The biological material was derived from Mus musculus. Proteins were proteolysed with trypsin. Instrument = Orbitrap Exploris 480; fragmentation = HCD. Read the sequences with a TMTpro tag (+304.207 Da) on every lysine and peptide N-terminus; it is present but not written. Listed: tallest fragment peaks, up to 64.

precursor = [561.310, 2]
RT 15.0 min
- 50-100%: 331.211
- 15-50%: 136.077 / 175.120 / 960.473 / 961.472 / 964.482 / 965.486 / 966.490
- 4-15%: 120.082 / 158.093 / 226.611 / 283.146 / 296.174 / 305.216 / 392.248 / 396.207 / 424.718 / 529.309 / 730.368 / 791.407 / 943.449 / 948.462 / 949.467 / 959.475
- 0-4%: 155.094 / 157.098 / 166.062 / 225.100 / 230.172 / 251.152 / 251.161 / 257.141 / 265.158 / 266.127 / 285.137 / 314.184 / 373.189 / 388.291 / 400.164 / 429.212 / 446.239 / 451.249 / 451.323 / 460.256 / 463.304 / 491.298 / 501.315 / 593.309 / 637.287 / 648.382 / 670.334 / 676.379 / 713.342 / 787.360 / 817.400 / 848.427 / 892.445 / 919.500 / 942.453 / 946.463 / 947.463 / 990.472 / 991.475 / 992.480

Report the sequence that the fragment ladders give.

The precursor ion (m/z 561.310, charge 2+) has a neutral mass of 1120.605 Da.

The y series is read from the C-terminus and starts from water plus a proton (19.018):
y1 175.120: +156.102 = R
y 331.211: +156.091 = possibly R, or G + V (order not shown)
y 446.239: +115.028 = D
y 593.309: +147.070 = F
y 730.368: +137.059 = H
What is left from the last y ion to MH+: 391.24 = S with the terminal +304.21

b series from the N-terminal end, starting value H+ (1.007):
b1 392.248: +391.241 = S with the terminal +304.21
b2 529.309: +137.061 = H
b3 676.379: +147.070 = F
b4 791.407: +115.028 = D
b5 848.427: +57.020 = G
The whole peptide (MH+ - H2O) lies 255.18 above the last b ion, matching possibly R + V (order not shown)

b 848.427 plus y 175.120 differs from the neutral mass plus two protons by 99.07 = V

The peptide comes out as SHFDGVR, calculated mass 1120.595 Da.

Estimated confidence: 99%
Assigned peaks:
mz,ion
120.082,imm F
157.098,internal-GV
158.093,y1-17
175.120,y1
257.141,internal-HF-28
285.137,internal-HF
305.216,whole tag
314.184,y3-17
331.211,y3
392.248,b1
396.207,b4^2
400.164,internal-HFD
424.718,b5^2
429.212,y4-17
446.239,y4
501.315,a2
529.309,b2
593.309,y5
648.382,a3
676.379,b3
713.342,y6-17
730.368,y6
791.407,b4
848.427,b5